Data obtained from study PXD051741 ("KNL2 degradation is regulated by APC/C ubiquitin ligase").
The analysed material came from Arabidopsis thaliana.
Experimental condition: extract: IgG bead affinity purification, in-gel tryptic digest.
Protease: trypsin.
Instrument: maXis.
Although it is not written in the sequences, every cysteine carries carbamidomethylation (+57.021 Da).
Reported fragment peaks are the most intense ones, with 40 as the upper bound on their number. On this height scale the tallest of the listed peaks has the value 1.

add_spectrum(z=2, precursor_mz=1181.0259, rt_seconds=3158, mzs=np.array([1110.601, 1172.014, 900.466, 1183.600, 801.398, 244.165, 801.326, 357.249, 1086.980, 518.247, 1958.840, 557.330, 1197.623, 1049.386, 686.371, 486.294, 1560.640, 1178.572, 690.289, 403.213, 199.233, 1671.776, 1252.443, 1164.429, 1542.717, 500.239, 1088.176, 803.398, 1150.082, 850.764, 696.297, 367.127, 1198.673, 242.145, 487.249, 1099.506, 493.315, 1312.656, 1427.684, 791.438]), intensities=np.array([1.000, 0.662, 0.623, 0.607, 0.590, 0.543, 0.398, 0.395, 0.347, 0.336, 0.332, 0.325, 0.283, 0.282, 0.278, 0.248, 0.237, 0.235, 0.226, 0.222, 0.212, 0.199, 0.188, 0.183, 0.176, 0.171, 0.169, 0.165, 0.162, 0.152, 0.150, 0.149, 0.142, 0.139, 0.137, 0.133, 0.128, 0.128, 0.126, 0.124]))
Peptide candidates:
1. STTLDGDEDDDSPIVDEAELPK, probability 99%
Mods: none | Formula: C97H153N23O45 | Calculated mass: 2360.0391 Da | Intensity explained: 74% | Protein match: DCP5 (AXX17_At1g26440, A0A178WFG5) | Protein positions: 486-507 | Neutral mass: 2360.037 Da | Order not shown by the fragments: S1-T2, T3-L4, G6-D7, P13-I14, P21-K22
Labelled peaks: 244.165: y2, 357.249: y3, 403.213: b4, 486.294: y4, 500.239: b5-H2O, 518.247: b5, 557.330: y5, 686.371: y6, 690.289: b7, 801.326: b8-H2O, 801.398: y7, 900.466: y8, 1049.386: b10, 1086.980: y20++, 1110.601: y10, 1164.429: b11, 1172.014: precursor-H2O++, 1197.623: y11, 1312.656: y12, 1427.684: y13, 1542.717: y14, 1560.640: b15, 1671.776: y15, 1958.840: y18